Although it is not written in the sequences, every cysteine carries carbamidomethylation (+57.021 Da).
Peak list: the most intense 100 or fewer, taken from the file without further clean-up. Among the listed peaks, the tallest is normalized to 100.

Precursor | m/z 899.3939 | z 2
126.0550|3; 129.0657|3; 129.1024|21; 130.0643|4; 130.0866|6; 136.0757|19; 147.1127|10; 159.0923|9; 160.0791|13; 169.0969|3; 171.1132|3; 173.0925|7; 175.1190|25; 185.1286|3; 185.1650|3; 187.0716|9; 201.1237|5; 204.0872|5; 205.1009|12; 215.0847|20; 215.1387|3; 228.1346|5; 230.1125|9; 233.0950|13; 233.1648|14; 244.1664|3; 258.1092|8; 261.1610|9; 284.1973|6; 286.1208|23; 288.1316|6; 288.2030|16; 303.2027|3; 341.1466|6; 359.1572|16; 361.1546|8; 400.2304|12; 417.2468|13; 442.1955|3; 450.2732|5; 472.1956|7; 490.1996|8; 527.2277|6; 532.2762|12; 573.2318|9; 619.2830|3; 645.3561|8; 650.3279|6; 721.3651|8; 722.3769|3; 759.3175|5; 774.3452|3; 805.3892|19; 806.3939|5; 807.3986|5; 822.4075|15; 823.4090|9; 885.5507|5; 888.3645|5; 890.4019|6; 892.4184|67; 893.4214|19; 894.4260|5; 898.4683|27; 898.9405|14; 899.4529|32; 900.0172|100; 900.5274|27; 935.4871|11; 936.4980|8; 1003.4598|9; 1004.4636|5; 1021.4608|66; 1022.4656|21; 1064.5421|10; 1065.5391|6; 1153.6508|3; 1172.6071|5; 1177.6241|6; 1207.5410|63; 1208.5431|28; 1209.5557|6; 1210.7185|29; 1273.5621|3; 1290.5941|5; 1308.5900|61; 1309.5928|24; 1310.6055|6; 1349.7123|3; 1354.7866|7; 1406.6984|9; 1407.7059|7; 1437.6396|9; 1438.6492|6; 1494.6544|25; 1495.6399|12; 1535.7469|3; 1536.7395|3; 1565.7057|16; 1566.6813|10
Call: MTAGETWESCLDEIR, 99%
Mods: only the fixed ones
Elemental formula: C74H116N20O28S2
Error: +1.3 ppm
Intensity explained: 55%
Backbone bonds with an ion: 13 of 14
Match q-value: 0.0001
Identified fragments:
| m/z | ion |
|---|---|
| 892.42 | y7 |
| 1021.46 | y8 |
| 1207.54 | y9 |
| 1308.59 | y10 |
| 1208.54 | y9 iso1 |
| 175.12 | y1 |
| 1494.65 | y12 |
| 1309.59 | y10 iso1 |
| 286.12 | b3-H2O |
| 1022.47 | y8 iso1 |
| 215.08 | b2-H2O |
| 805.39 | y6 |
| 893.42 | y7 iso1 |
| 288.20 | y2 |
| 1565.71 | y13 |
| 359.16 | TAGE internal |
| 233.10 | b2 |
| 417.25 | y3 |
| 205.10 | a2 |
| 532.28 | y4 |
| 1437.64 | y11 |
| 1003.46 | y8-H2O |
| 159.09 | imm(W) |
| 230.11 | TAG internal |
| 573.23 | b6-H2O |
| 187.07 | GE internal |
| 361.15 | b4 |
| 490.20 | b5 |
| 258.11 | AGE internal |
| 645.36 | y5 |
| 173.09 | TA internal |
| 1209.56 | y9 iso2 |
| 1310.61 | y10 iso2 |
| 1438.65 | y11 iso1 |
| 759.32 | b7-H2O |
| 894.43 | y7 iso2 |
| 1290.59 | y10-H2O |
| 1004.46 | y8-H2O iso1 |
| 806.39 | y6 iso1 |
| 888.36 | b8-H2O |
| 129.07 | AG internal |
| 774.35 | y13-H2O++ |

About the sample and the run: Protein cleavage by trypsin.